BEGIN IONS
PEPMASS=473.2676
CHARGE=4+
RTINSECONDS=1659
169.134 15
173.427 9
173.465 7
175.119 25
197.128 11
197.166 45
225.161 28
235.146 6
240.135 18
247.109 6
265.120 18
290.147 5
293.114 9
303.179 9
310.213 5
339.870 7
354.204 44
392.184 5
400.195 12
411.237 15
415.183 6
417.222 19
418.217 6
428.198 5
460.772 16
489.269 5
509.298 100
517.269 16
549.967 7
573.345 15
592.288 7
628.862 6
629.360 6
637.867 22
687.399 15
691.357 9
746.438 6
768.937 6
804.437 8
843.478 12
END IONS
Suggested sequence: (+26)-VVEYVEKPVIVYRDR
How sure: 0.85
PTMs: an acetaldehyde adduct on the N-terminus; Error: +0.1 ppm; Matched intensity: 78%; Backbone bonds with an ion: 10 of 14; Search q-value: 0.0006; Protein match: Major outer membrane protein (HMPREF0397_1003, D5RCR8); Location: 34-48; Taxon: Fusobacterium nucleatum; Measured neutral mass: 1889.041 Da; Order not shown by the fragments: V1-V2, I10-R13
Assigned peaks: 169.134 is internal PV-28; 175.119 is y1; 197.128 is internal PV; 197.166 is a2; 225.161 is b2; 265.120 is internal EY-28; 290.147 is y2; 293.114 is internal EY; 310.213 is internal PVI; 339.870 is y8^3+; 354.204 is b3; 392.184 is internal VEY; 411.237 is y6^2+; 460.772 is y7^2+; 489.269 is a4; 509.298 is y8^2+; 517.269 is b4; 573.345 is y9^2+; 592.288 is y4-17; 628.862 is y10-18^2+; 629.360 is y10-17^2+; 637.867 is y10^2+; 687.399 is y11^2+; 691.357 is y5-17; 768.937 is y12^2+; 804.437 is y6-17

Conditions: Sample source (organism): Fusobacterium nucleatum subsp. nucleatum ATCC 23726. Sample details: strain: ATCC 23726. Protease used: trypsin. Instrument: Orbitrap Fusion (fragmentation by HCD).